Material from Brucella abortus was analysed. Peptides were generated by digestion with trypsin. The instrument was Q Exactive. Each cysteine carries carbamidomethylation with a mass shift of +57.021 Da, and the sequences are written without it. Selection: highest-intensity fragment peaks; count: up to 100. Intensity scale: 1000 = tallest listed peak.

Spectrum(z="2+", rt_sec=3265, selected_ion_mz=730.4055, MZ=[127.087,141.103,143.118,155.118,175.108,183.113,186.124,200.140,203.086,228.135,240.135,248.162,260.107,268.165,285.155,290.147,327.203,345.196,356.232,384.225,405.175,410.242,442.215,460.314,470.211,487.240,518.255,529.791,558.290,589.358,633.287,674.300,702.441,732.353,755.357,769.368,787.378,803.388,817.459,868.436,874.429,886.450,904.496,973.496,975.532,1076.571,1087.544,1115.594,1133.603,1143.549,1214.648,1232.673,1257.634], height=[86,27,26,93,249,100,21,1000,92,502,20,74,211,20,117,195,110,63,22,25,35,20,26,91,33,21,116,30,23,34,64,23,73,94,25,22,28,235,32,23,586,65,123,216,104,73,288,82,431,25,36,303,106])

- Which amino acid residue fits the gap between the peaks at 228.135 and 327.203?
  Subtraction gives 99.068, which matches the residue mass of valine (V) (99.068).

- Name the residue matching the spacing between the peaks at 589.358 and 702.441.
  Subtraction gives 113.083, which matches the residue mass of leucine or isoleucine (L/I) (113.084).

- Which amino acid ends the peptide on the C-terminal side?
  That is lysine (K).

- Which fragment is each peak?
  248.16 y2, 460.31 y4, 589.36 y5, 702.44 y6, 817.46 y7, 904.50 y8, 975.53 y9, 1076.57 y10, 1133.60 y11, 1232.67 y12, 228.14 b2, 327.20 b3, 384.23 b4, 529.79 y10-18^2, 1115.59 y11-18, 1214.65 y12-18, 200.14 a2, 356.23 a4

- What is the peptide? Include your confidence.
  #1 NIVGTASDLELVTK, 99%

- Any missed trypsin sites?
  No missed cleavages.

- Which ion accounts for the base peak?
  m/z 200.140 is a2: the first 2 residues (NI), charge 1+, minus CO.